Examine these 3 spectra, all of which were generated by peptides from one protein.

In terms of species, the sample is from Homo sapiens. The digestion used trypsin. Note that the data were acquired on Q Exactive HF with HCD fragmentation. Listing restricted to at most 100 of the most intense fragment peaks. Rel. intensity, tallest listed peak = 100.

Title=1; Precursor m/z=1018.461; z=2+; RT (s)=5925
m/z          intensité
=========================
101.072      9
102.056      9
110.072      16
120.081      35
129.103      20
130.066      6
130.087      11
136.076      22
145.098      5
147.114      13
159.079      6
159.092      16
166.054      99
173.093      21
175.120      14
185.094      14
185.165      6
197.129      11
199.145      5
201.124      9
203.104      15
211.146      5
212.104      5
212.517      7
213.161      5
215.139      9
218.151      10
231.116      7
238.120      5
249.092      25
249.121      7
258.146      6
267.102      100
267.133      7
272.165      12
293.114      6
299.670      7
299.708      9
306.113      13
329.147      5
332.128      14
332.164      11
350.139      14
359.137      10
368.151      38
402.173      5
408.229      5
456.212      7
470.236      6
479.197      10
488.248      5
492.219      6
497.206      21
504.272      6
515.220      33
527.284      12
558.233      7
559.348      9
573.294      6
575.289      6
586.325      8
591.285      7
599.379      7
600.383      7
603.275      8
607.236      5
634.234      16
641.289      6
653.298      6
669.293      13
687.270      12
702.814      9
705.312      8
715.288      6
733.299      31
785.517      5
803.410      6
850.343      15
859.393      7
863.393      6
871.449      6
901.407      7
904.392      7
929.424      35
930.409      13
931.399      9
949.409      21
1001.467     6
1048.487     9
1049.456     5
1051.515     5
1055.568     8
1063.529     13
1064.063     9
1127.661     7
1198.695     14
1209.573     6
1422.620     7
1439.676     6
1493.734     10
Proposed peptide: WGDAGAEYVVESTGVFTTM(+15.99)
Conf.: secure
Other candidates: none in contention
Assignments:
mz,ion
166.054,y1
267.102,y2
368.151,y3
515.220,y4
859.393,y8
359.137,b3
558.233,b6
687.270,b7
850.343,b8
949.409,b9
1048.487,b10
1422.620,b14
203.104,y2-64
249.092,y2-18
350.139,y3-18
497.206,y4-18
653.298,y6-18
931.399,b9-18
159.079,internal TG
199.145,internal VV
258.146,internal TGV
293.114,internal EY
329.147,internal AGAE
102.056,immonium E
120.081,immonium F
136.076,immonium Y
159.092,immonium W

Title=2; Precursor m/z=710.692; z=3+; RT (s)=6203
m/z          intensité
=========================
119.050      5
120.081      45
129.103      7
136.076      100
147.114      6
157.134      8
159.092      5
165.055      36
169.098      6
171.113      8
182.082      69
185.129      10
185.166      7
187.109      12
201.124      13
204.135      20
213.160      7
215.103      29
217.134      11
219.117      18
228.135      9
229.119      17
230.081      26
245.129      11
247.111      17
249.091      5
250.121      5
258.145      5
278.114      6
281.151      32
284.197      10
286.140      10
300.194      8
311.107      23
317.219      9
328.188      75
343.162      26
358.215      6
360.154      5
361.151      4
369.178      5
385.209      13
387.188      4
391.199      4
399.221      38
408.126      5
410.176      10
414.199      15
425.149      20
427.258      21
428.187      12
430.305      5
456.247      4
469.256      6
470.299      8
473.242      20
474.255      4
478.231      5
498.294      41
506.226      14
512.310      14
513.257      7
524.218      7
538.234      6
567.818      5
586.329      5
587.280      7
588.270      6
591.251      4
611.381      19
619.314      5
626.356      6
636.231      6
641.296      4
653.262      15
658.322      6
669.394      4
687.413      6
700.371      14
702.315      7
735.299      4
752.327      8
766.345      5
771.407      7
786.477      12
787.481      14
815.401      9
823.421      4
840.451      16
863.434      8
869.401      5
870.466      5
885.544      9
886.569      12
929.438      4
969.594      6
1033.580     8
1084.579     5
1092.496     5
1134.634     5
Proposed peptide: VDIVAINDPFIDLNYM(+15.99)VY
Conf.: secure
Other candidates: none in contention
Assignments:
mz,ion
182.082,y1
281.151,y2
428.187,y3
591.251,y4
215.103,b2
328.188,b3
427.258,b4
498.294,b5
611.381,b6
840.451,b8
1084.579,b10
410.176,y3-18
641.296,y5-64
823.421,b8-17
187.109,a2
300.194,a3
470.299,a5
284.197,internal IVA
343.162,internal IND
358.215,internal PFI
391.199,internal LNY
414.199,internal AIND
425.149,internal NYM(+15.99)
456.247,internal IDLN
473.242,internal DPFI
506.226,internal DLNY
524.218,internal NYM(+15.99)V
538.234,internal LNYM(+15.99)
586.329,internal PFIDL
700.371,internal PFIDLN
120.081,immonium F
136.076,immonium Y

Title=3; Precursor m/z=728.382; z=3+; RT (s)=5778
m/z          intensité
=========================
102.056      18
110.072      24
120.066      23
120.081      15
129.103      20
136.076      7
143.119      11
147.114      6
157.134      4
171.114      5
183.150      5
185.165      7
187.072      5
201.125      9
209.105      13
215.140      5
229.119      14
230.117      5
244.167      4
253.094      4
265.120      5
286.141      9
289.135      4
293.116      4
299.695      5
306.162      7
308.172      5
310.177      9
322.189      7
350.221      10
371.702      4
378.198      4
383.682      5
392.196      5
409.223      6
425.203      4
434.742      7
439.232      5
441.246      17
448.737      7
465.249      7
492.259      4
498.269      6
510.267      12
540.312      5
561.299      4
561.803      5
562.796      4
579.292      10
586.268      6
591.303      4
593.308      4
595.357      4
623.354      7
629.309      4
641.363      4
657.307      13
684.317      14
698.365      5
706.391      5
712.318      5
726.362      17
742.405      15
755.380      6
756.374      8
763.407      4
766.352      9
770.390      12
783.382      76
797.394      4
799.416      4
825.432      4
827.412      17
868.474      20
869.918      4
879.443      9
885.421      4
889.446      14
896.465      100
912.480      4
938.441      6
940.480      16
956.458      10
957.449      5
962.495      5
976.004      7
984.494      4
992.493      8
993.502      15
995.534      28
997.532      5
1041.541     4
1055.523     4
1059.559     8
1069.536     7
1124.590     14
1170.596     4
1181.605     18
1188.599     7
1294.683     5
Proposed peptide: VIHDNFGIVEGLM(+15.99)TTVHAIT
Conf.: secure
Other candidates: none in contention
Assignments:
mz,ion
120.066,y1
441.246,y4
540.312,y5
641.363,y6
742.405,y7
889.446,y8
1059.559,y10
1188.599,y11
350.221,b3
465.249,b4
579.292,b5
726.362,b6
783.382,b7
392.196,b7^2
896.465,b8
448.737,b8^2
995.534,b9
498.269,b9^2
1124.590,b10
562.796,b10^2
1181.605,b11
591.303,b11^2
1294.683,b12
940.480,b17^2
976.004,b18^2
102.056,y1-18
215.140,y2-18
623.354,y6-18
1041.541,y10-18
1170.596,y11-18
766.352,b7-17
383.682,b7-17^2
879.443,b8-17
185.165,a2
698.365,a6
868.474,a8
143.119,internal GI-28
171.114,internal GI
187.072,internal EG
201.125,internal TV
209.105,internal HA
229.119,internal VE
253.094,internal HD
286.141,internal VEG
308.172,internal VHA
322.189,internal HAI
409.223,internal TVHA
439.232,internal TTVH
110.072,immonium H
120.081,immonium F

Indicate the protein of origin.
Glyceraldehyde-3-phosphate dehydrogenase (GAPDH, P04406).

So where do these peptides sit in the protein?
VDIVAINDPFIDLNYMVY (28-45), WGDAGAEYVVESTGVFTTM (87-105), VIHDNFGIVEGLMTTVHAIT (163-182).

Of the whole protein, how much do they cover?
The protein has 335 residues and they cover 57 of them (17%).